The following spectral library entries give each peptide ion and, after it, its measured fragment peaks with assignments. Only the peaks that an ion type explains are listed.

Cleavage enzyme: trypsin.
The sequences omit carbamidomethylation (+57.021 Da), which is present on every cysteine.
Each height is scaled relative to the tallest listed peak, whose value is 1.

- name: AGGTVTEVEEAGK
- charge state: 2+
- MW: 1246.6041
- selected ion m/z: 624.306
mz,int,Ion
101.071,0.109,a2
129.066,0.158,b2
129.102,0.669,y1-H2O
130.086,0.172,y1-NH3
147.113,0.261,y1
159.077,0.062,int GT
173.128,0.251,int TV-CO
186.087,0.127,b3
186.124,0.046,y2-H2O
187.108,0.126,y2-NH3
198.088,0.053,int GGT-H2O
201.123,0.205,int TV
204.134,0.132,y2
216.097,0.052,int GGT
269.123,0.359,b4-H2O
275.173,0.199,y3
287.136,0.210,b4
358.209,0.051,a5
368.190,0.224,b5-H2O
386.201,0.060,b5
404.213,0.120,y4
533.255,0.112,y5
615.304,0.136,parent-H2O++
632.324,0.178,y6
761.368,0.236,y7
862.415,1.000,y8
961.485,0.255,y9
Conf.: 90%

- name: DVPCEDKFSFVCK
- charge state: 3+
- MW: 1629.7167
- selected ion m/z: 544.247
mz,int,Ion
120.081,0.502,imm(F)
129.102,0.766,y1-H2O
130.086,0.195,y1-NH3
147.113,0.362,y1
187.108,1.000,a2
215.102,0.140,b2
307.143,0.268,y2
472.881,0.283,y11+++
553.279,0.077,y4
640.313,0.134,y5
660.284,0.170,y10++
708.817,0.477,y11++
787.374,0.101,y6
Conf.: 99%

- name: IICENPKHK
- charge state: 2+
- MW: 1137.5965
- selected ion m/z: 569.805
mz,int,Ion
84.081,0.183,imm(K-NH3)
86.097,0.772,imm(L/I)
101.108,0.034,imm(K)
110.072,0.095,imm(H)
129.102,0.382,y1-H2O
130.087,0.146,y1-NH3
133.043,0.142,imm(C(cam))
147.113,0.281,y1
199.181,1.000,a2
226.155,0.155,int PK
227.176,0.263,b2
266.161,0.094,y2-H2O
284.173,0.157,y2
290.081,0.040,int CE
387.205,0.075,b3
404.123,0.079,int CEN
447.717,0.097,y7-H2O++
456.722,0.280,y7++
504.249,0.090,y8-H2O++
509.319,0.148,y4
513.266,0.212,y8++
560.794,0.114,parent-H2O++
623.361,0.093,y5
752.399,0.155,y6
894.421,0.077,y7-H2O
895.409,0.074,y7-NH3
912.436,0.712,y7
974.476,0.034,b8-H2O
1025.511,0.076,y8
Conf.: 99%